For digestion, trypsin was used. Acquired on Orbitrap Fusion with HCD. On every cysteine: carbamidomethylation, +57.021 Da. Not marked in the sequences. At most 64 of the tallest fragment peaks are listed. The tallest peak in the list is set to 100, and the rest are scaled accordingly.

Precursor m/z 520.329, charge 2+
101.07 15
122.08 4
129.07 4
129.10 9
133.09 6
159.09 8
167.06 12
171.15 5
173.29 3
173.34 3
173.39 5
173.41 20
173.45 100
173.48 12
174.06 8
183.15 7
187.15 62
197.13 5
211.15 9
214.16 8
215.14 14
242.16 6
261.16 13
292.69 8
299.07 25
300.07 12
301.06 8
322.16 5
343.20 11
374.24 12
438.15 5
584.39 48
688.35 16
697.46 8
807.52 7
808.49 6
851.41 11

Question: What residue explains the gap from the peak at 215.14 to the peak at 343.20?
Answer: The interval measures 128.06 and matches glutamine (Q), residue mass 128.06.

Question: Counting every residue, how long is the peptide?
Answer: Length: 9 residues.

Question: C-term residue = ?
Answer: Lysine, i.e. K.

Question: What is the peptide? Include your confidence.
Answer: TLQIPILNK
Certainty: 99%
Next best: n/a

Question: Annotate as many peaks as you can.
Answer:
ion	m/z
a_2	187.15
y_5	584.39
imm. Q	101.07
b_2	215.14
y_2	261.16
y_3	374.24
b_3	343.20
y_1-H2O	129.10
y_5(2+)	292.69
b_2-H2O	197.13

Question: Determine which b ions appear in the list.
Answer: b2 and b3.

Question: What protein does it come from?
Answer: Cytidylyltransferase (spsF, D5RFG0), residues 273 to 281.

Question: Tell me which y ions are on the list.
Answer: y2, y3 and y5.

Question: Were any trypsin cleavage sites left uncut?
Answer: None.